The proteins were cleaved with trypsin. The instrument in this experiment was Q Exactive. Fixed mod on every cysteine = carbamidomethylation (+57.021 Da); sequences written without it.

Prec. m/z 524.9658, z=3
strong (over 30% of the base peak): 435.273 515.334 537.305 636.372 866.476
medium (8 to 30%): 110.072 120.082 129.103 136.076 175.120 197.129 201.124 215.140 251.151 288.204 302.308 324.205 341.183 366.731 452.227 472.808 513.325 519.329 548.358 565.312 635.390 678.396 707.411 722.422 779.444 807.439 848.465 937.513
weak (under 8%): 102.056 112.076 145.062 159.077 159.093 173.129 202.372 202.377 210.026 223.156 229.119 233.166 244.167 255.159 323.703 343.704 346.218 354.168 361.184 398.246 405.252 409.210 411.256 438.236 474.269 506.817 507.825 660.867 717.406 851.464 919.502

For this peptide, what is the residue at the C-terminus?
Arginine, i.e. R.

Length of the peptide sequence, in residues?
Peptide length = 15 residues.

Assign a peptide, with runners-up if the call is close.
KPDPVVASGSSLFLR, 0.99

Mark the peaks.
537.31 -> b5, 636.37 -> b6, 866.48 -> y8, 435.27 -> y3, 779.44 -> y7, 120.08 -> Imm-F, 635.39 -> y5, 707.41 -> b7, 175.12 -> y1, 548.36 -> y4, 722.42 -> y6, 937.51 -> y9, 201.12 -> internal-SL, 848.47 -> y8-H2O, 197.13 -> internal-PV, 341.18 -> b3, 288.20 -> y2, 173.13 -> internal-SL-CO, 919.50 -> y9-H2O, 851.46 -> b9, 438.24 -> b4, 409.21 -> internal-PDPV, 159.08 -> internal-AS, 145.06 -> internal-SG

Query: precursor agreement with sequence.
The theoretical m/z is 524.9630, which gives an error of +5.4 ppm.

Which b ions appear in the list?
b3, b4, b5, b6, b7 and b9.